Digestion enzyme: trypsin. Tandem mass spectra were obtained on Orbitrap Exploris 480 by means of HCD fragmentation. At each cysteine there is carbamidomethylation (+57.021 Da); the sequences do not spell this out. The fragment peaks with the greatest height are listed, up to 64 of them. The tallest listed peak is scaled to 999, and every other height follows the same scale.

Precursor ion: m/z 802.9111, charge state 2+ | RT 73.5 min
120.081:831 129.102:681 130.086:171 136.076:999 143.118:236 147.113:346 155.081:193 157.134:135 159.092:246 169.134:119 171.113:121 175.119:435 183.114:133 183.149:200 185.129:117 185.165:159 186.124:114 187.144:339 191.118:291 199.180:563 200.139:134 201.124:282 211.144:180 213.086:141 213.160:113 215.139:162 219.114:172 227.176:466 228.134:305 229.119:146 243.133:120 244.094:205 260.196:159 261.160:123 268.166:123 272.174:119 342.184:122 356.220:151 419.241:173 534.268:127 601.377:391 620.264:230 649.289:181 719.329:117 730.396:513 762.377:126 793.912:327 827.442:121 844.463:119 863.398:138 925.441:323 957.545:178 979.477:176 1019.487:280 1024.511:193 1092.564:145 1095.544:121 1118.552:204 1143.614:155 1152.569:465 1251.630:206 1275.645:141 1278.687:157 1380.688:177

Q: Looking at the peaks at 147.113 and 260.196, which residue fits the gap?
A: A residue mass of 113.084, that of leucine or isoleucine (L/I), matches the observed gap of 113.083.

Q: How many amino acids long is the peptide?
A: Residues: 13.

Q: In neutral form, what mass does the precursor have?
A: 1603.808 Da, obtained as 2 × (m/z − 1.00728).

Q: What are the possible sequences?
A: AFDQWLQDPMIIK
Certainty: firm, 99%

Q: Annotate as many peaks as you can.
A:
  120.081 Imm-F
  129.102 y1-H2O
  601.377 y5
  147.113 y1
  793.912 precursor-H2O++
  191.118 a2
  159.092 Imm-W
  957.545 y8
  219.114 b2
  130.086 y1-NH3
  260.196 y2
  1143.614 y9
  342.184 PMI internal
  827.442 y7-NH3
  844.463 y7

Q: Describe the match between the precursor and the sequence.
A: Using the theoretical m/z of 802.9107, one obtains an error of +0.5 ppm.

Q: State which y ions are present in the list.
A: y1, y2, y5, y7, y8 and y9.

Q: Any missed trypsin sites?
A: No site was missed.